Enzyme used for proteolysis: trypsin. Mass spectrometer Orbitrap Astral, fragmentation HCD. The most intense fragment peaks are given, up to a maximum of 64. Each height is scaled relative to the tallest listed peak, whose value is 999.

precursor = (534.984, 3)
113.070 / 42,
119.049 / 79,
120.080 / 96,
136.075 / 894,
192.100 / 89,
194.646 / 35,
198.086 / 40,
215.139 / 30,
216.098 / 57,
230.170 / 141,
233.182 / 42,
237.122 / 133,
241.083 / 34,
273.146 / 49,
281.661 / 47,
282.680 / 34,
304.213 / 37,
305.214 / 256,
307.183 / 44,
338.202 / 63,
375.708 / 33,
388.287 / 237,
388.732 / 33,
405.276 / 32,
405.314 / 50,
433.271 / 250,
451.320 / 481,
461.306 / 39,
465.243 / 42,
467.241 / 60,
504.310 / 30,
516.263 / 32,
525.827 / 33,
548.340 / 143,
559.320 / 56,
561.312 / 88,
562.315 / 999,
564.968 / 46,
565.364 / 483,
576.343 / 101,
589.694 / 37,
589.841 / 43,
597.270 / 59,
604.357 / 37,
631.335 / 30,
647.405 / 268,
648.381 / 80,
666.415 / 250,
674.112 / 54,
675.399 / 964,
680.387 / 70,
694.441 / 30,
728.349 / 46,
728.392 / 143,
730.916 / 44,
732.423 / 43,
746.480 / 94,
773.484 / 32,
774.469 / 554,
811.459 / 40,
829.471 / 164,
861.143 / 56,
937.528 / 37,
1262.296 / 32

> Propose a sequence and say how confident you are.
[TMTpro]-QELVYTNK[TMTpro] (prob. 99%)

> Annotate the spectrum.
immonium Y: 136.075
TN-H2O internal: 198.086
TN internal: 216.098
cleaved tag: 305.214
a1: 405.276
b1: 433.271
y1: 451.320
y2-NH3: 548.340
b2: 562.315
y2: 565.364
a3: 647.405
y3: 666.415
b3: 675.399
b4: 774.469
y4-H2O: 811.459
y4: 829.471
b5: 937.528

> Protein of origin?
Optineurin (OPTN, Q96CV9), residues 352 to 359.

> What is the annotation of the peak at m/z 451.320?
The peak at m/z 451.320 is the ion y1, which here means the last residue (K), charge 1+.